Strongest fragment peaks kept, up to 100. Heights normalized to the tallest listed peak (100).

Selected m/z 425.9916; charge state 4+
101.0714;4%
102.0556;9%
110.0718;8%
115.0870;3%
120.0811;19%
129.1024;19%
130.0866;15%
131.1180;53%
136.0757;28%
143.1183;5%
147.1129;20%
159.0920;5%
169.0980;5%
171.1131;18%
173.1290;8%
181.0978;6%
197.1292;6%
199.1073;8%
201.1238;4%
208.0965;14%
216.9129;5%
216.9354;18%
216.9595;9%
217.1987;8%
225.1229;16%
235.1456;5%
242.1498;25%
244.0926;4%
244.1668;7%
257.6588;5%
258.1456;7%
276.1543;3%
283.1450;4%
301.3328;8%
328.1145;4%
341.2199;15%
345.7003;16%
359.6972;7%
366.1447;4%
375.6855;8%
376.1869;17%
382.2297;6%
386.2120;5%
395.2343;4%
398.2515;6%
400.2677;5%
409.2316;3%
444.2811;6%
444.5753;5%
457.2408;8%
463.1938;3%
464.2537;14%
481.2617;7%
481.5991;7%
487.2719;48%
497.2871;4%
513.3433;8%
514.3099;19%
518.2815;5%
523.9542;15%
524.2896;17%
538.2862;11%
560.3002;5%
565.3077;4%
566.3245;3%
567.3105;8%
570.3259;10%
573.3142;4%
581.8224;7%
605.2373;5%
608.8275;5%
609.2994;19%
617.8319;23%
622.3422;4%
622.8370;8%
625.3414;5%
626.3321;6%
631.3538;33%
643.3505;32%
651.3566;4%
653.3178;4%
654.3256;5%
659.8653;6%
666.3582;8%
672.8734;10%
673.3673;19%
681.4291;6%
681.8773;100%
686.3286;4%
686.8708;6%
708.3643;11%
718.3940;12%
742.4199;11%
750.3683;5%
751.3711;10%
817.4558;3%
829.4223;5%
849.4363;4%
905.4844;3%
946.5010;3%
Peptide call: LQPTVRTYVENRPK
Confidence in the match: very strong, 99%
Molecular formula: C75H125N23O22
Theoretical neutral mass: 1699.9370 Da
Mass error: +0.2 ppm
Share of listed intensity explained: 47%
Bond coverage: 11 of 13
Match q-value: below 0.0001
Species: Mus musculus
Fragment matches:
681.8773 → y11^2
487.2719 → y12^3
631.3538 → y10^2
643.3505 → y5
136.0757 → Y immonium
242.1498 → b2
147.1129 → y1
673.3673 → y11-NH3^2
129.1024 → y1-H2O
514.3099 → y4
171.1131 → PT-CO internal
225.1229 → b2-NH3
130.0866 → y1-NH3
742.4199 → y6
672.8734 → y11-H2O^2
102.0556 → E immonium
199.1073 → PT internal
622.8370 → y10-NH3^2
173.1290 → TV-CO internal
581.8224 → y9^2
244.1668 → y2
181.0978 → PT-H2O internal
626.3321 → y5-NH3
400.2677 → y3
625.3414 → y5-H2O
257.6588 → y4^2
201.1238 → TV internal
497.2871 → y4-NH3
101.0714 → Q immonium
244.0926 → EN internal
905.4844 → y7

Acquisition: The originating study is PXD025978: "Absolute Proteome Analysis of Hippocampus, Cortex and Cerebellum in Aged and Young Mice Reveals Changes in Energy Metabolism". This one is from Mus musculus. Digestion of the proteins employed trypsin. MS/MS on Q Exactive HF, fragmentation by HCD.